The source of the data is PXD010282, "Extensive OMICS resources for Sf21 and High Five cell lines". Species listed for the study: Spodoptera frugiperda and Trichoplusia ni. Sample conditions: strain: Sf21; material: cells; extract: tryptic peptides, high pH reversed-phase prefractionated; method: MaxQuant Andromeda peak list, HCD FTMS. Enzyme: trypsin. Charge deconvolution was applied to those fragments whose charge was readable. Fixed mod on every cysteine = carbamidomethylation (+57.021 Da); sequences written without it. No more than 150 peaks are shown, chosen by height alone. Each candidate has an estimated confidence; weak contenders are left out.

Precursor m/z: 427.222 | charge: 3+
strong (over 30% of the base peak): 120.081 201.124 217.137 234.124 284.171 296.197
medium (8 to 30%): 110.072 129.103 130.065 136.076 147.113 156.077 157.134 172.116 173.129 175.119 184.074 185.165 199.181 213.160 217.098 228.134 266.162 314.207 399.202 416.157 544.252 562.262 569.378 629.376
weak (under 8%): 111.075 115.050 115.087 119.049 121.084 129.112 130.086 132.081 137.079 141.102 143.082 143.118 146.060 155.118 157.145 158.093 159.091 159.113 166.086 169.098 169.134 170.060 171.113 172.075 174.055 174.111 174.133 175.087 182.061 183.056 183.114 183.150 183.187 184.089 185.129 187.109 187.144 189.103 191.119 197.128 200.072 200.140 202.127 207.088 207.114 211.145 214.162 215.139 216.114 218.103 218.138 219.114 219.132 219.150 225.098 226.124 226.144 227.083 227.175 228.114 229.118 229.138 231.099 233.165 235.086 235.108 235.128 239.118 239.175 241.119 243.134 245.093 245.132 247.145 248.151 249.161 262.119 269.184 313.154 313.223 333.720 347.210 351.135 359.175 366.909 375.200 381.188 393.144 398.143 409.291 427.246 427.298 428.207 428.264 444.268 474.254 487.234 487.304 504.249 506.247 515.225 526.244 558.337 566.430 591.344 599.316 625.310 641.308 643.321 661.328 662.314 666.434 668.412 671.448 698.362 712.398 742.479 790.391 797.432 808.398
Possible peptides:
- MIGGLFVYN(+0.98)HK	0.98
Theoretical neutral mass: 1278.6431 Da; Backbone bonds with an ion: 8 of 10; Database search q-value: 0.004; Protein: AP-2 complex subunit mu (LOC118268893, A0A2H1WBL6); Observed mass: 1278.644 Da
Explained peaks: 120.081 (imm(F)), 217.137 (a(2)), 284.171 (y(2)), 136.076 (imm(Y)), 228.134 (int(IGG)), 110.072 (imm(H)), 266.162 (y(2)-H2O), 129.103 (y(1)-H2O), 147.113 (y(1)), 562.262 (y(4)), 544.252 (y(4)-H2O), 416.157 (int(YN(+0.98)H)), 399.202 (y(3)), 121.084 (imm(F) M+1), 130.086 (y(1)-NH3), 359.175 (b(4)), 375.200 (int(GGLF)), 381.188 (y(3)-H2O), 245.132 (b(2)), 218.138 (a(2) M+1), 515.225 (int(VYN(+0.98)H)), 661.328 (y(5)), 808.398 (y(6)), 229.138 (int(IGG) M+1), 137.079 (imm(Y) M+1), 111.075 (imm(H) M+1)